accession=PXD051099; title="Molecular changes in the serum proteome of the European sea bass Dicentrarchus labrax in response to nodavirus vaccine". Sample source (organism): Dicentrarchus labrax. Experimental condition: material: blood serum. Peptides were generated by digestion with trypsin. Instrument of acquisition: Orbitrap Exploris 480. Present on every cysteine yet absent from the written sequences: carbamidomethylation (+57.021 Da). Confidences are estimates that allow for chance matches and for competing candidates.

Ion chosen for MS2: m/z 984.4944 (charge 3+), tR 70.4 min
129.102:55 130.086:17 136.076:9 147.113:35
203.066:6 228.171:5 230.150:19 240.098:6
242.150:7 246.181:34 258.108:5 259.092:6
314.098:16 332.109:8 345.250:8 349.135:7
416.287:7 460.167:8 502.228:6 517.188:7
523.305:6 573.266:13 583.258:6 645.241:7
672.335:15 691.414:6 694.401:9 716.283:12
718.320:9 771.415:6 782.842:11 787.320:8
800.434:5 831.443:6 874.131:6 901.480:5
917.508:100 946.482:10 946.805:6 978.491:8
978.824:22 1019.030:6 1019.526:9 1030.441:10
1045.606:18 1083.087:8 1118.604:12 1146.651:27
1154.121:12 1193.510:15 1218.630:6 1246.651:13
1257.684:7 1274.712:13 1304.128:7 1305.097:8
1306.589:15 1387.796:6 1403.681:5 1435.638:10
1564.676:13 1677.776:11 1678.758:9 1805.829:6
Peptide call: DSEQGQAAKDYIEELQTKPEFQAVVK (99%)
Modifications: none
Elemental formula: C129H203N33O46
Monoisotopic mass: 2950.4560 Da
Error: +1.8 ppm
Intensity explained: 89%
Backbone bonds with an ion: 22 of 25
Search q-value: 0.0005
Measured neutral mass: 2950.461 Da
Annotated peaks: 129.102 -> y1-H2O+, 130.086 -> y1-NH3+, 136.076 -> imm(Y), 147.113 -> y1+, 203.066 -> b2+, 228.171 -> y2-H2O+, 230.150 -> TK internal, 240.098 -> EQ-H2O internal, 242.150 -> LQ internal, 246.181 -> y2+, 258.108 -> EQ internal, 259.092 -> EE internal, 314.098 -> b3-H2O+, 332.109 -> b3+, 345.250 -> y3+, 416.287 -> y4+, 460.167 -> b4+, 502.228 -> PEFQ internal, 517.188 -> b5+, 523.305 -> y9++, 573.266 -> PEFQA internal, 645.241 -> b6+, 672.335 -> PEFQAV internal, 691.414 -> y6+, 694.401 -> y12++, 716.283 -> b7+, 718.320 -> b13++, 782.842 -> b14++, 787.320 -> b8+, 874.131 -> y23+++, 917.508 -> y8+, 978.491 -> parent-H2O+++, 978.824 -> parent-NH3+++, 1019.030 -> y17++, 1019.526 -> y17++ 13C, 1030.441 -> b10+, 1045.606 -> y9+, 1083.087 -> y18++, 1118.604 -> y19++, 1146.651 -> y10+, 1154.121 -> y20++, 1193.510 -> b11+, 1246.651 -> y22++, 1257.684 -> y11-NH3+, 1274.712 -> y11+, 1306.589 -> b12+, 1387.796 -> y12+, 1435.638 -> b13+, 1564.676 -> b14+, 1677.776 -> b15+, 1805.829 -> b16+